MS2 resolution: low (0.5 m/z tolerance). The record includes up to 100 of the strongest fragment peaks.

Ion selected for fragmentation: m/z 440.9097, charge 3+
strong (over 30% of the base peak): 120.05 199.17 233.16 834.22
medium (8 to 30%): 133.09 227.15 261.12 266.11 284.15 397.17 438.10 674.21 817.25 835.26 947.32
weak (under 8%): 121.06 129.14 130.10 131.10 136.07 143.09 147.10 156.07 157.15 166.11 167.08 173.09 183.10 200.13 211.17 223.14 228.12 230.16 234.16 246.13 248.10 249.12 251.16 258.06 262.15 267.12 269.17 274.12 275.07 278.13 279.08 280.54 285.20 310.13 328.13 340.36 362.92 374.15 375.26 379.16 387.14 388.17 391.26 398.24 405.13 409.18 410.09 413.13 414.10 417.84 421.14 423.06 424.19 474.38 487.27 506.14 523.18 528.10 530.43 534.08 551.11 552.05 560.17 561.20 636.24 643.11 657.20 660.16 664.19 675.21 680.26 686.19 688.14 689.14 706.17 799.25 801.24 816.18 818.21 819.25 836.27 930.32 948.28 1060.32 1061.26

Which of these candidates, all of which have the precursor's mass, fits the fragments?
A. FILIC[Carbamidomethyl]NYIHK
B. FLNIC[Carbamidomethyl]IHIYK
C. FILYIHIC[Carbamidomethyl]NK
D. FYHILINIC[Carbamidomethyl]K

A

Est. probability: 99%
What each peak is: [(120.05, "immonium F"), (136.07, "immonium Y"), (147.10, "y1"), (199.17, "y3++"), (233.16, "a2"), (261.12, "b2"), (266.11, "y2-H2O"), (284.15, "y2"), (374.15, "b3"), (375.26, "b3 13C"), (379.16, "y3-H2O"), (397.17, "y3"), (398.24, "y3 13C"), (417.84, "y6++"), (474.38, "y7++"), (560.17, "y4"), (561.20, "y4 13C"), (674.21, "y5"), (675.21, "y5 13C"), (817.25, "y6-NH3"), (818.21, "y6-NH3 13C"), (834.22, "y6"), (835.26, "y6 13C"), (947.32, "y7"), (948.28, "y7 13C")]